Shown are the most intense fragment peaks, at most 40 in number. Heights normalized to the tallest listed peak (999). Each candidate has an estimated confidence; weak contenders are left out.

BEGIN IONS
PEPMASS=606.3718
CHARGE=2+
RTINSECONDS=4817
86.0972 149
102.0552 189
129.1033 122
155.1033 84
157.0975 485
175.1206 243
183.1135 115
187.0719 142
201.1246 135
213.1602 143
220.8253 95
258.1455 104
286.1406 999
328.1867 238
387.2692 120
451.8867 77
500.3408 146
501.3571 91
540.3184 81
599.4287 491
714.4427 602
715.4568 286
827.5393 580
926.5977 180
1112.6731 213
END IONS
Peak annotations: 175.1206 -> y1 +R; 387.2692 -> y3 +VL; 599.4287 -> y5 +VL; 714.4427 -> y6 +D; 827.5393 -> y7 +L; 926.5977 -> y8 +V; 1112.6731 -> y10 +GE; 157.0975 -> b2 +VG; 286.1406 -> b3 +E; 129.1033 -> a2; 258.1455 -> a3; 187.0719 -> int(GE); 213.1602 -> int(VL); 328.1867 -> int(VLD); 86.0972 -> immonium L/I; 102.0552 -> immonium E
Proposed sequence: VGEVLDVLVLR (very high)
PTMs: none; Elemental formula: C55H98N14O16; Mass error: +0.4 ppm; Cleavages seen: 8 of 10; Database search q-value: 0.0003; Organism: Streptococcus pneumoniae

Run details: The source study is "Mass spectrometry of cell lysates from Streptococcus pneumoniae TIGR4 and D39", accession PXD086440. Species listed for the study: Streptococcus pneumoniae TIGR4 and Streptococcus pneumoniae D39. Conditions of this sample: strain: D39; genotype: wild type; material: cell lysate; extract: size-exclusion fractions 4-5, >10 kDa, SDS-PAGE band. Proteolysis: trypsin. The fragmentation method was HCD, and the measurements were made on Q Exactive HF.